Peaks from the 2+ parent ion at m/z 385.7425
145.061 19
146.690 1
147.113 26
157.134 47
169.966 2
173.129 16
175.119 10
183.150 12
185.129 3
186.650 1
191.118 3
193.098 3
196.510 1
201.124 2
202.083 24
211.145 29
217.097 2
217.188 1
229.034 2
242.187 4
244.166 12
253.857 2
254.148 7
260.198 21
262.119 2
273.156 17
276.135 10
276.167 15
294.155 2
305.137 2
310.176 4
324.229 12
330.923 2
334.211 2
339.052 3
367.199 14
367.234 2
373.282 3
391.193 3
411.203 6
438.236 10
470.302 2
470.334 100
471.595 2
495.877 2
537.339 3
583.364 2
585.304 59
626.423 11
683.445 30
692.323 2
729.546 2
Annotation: 147.113 y1 +K, 260.198 y2 +I, 373.282 y3 +L, 470.334 y4 +P, 626.423 y6 +GV, 683.445 y7 +G, 145.061 b2 +SG, 202.083 b3 +G, 242.187 y2-H2O, 183.150 internal PL-CO, 211.145 internal PL, 324.229 internal PLI, 367.234 internal GVPL
Match: SGGVPLIK
Posterior probability: 0.99
Elemental formula: C35H63N9O10
Explained intensity: 51%
Cleavages seen: 7 of 7
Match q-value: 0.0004
Measured neutral mass: 769.470 Da
Residues whose order the peaks leave open: none

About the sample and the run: The origin of the sample is Mus musculus. The study identifies RNA sequence elements in mouse 3′ UTRs that direct transcripts to neurites, using a massively parallel reporter assay in neuronal cell lines. Proteins binding the identified localization elements were found by pull-down with desthiobiotinylated RNA probes from lysates of differentiated CAD or N2a cells, followed by LC-MS/MS. Sample conditions: material: RNA pull-down eluate from differentiated neuronal cell lysate; extract: desthiobiotinylated RNA affinity purification. The peptides result from digestion with trypsin. The measurements were made on Q Exactive HF. Fragment peaks have been charge-reduced to 1+ wherever their charge could be determined.